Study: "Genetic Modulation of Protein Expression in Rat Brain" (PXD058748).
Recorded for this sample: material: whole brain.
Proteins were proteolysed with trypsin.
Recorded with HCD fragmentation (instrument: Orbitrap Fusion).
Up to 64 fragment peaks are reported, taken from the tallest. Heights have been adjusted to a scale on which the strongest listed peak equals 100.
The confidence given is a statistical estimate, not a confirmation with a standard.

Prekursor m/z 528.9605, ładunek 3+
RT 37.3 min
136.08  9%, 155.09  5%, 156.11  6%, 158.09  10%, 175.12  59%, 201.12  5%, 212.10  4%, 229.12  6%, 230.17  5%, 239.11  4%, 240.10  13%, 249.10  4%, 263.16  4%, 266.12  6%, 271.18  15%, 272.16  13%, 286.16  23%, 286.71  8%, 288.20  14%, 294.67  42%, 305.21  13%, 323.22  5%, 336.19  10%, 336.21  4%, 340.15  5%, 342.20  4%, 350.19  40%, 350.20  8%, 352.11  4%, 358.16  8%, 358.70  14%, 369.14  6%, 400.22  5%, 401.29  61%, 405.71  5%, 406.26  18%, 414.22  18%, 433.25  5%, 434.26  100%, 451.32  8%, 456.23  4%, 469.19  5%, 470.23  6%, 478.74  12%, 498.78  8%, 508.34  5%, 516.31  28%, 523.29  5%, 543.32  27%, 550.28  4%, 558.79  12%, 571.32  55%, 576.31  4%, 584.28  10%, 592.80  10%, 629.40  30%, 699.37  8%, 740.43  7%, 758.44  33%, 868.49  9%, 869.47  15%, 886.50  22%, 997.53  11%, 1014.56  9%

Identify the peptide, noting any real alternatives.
{"(+304.21)-EHQQELDILR": "confident"}

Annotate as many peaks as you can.
158.09 is y1-NH3, 175.12 is y1, 201.12 is LD-CO internal, 229.12 is LD internal, 266.12 is HQ internal, 271.18 is y2-NH3, 286.16 is b2 2+, 288.20 is y2, 305.21 is intact tag, 340.15 is ELD-H2O internal, 342.20 is LDI internal, 350.19 is b3 2+, 358.16 is ELD internal, 401.29 is y3, 405.71 is b4-NH3 2+, 406.26 is a1, 414.22 is b4 2+, 434.26 is b1, 470.23 is b5-NH3 2+, 478.74 is b5 2+, 498.78 is y8-H2O 2+, 516.31 is y4, 523.29 is precursor-NH3 3+, 543.32 is a2, 571.32 is b2, 576.31 is y9 2+, 584.28 is b7-NH3 2+, 592.80 is b7 2+, 629.40 is y5, 699.37 is b3, 740.43 is y6-H2O, 758.44 is y6, 868.49 is y7-H2O, 869.47 is y7-NH3, 886.50 is y7, 997.53 is y8-NH3, 1014.56 is y8

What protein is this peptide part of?
Golgin subfamily A member 4 (Golga4, Q5U4E6), residues 1991 to 2000.

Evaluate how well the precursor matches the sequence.
The theoretical value, m/z 528.9603, yields a relative error of +0.3 ppm.

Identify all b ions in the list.
b1, b2, b3, b4, b5 and b7.